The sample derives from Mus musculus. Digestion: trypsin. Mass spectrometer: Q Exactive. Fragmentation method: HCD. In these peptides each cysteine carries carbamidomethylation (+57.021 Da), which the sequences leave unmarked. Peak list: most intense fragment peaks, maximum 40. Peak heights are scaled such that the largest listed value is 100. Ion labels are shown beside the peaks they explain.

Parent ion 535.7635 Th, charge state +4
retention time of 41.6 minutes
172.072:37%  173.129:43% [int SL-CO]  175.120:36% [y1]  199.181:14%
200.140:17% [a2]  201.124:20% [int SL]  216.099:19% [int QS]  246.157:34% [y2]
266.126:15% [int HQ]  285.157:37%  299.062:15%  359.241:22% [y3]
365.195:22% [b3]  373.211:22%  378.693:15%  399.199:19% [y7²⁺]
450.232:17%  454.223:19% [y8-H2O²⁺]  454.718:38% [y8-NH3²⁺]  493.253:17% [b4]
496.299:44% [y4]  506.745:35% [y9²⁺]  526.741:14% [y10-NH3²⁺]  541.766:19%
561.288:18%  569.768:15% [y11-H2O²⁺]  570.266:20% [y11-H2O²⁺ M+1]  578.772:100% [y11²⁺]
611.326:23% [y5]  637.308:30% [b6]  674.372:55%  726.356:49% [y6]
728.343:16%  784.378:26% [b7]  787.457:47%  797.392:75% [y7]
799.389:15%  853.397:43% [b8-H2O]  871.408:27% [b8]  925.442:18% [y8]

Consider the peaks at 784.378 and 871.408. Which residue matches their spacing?
A gap of 87.030 fits serine (S), residue mass 87.032.

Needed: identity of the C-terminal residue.
R = arginine.

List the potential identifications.
NLHQSGFSLSGSQADDHIAR
Probability correct: 99%